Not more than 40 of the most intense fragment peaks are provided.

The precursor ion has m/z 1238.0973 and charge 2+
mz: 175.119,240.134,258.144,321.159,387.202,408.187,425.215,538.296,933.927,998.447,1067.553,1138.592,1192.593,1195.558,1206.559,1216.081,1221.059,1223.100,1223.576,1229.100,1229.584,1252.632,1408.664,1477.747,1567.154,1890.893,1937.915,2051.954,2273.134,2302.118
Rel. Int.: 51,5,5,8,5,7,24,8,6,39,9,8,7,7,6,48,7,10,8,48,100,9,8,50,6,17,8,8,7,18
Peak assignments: 175.119 [y_1+], 425.215 [y_3+], 538.296 [y_4+], 1067.553 [y_10+], 1138.592 [y_11+], 1252.632 [y_12+], 1477.747 [y_14+], 258.144 [b_3+], 998.447 [b_9+], 1223.576 [b_11+], 1408.664 [b_13+], 933.927 [b_18++], 1937.915 [b_19+], 321.159 [y_2-NH3+], 408.187 [y_3-NH3+], 1890.893 [y_18-NH3+], 240.134 [b_3-H2O+], 387.202 [b_4-H2O+], 1206.559 [b_11-NH3+], 1229.100 [prec-H2O++], 1229.584 [prec-NH3++]
Candidates, best first: {"AVSFYGGC(+57.02)RPQNAGTTQAALSYR": "90%"}
Modifications: carbamidomethylation on C8
Elemental formula: C106H163N33O34S
Calculated mass: 2474.1761 Da
Share of listed intensity explained: 78%
Bond coverage: 9 of 22
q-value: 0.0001
Source protein: Lipoprotein (MXAN_0962, Q1DDQ0)
Residues: 947-969
Species: Myxococcus xanthus
Order not shown by the fragments: A1-S3, F4-R9, P10-Q11, G14-A18, S21-Y22

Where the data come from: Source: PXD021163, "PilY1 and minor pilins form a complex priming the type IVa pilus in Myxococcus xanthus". In terms of species, the sample is from Myxococcus xanthus DK 1622. Recorded for this sample: strain: DK1622 derivative. The enzyme used for digestion was trypsin. Spectra were acquired on Q Exactive.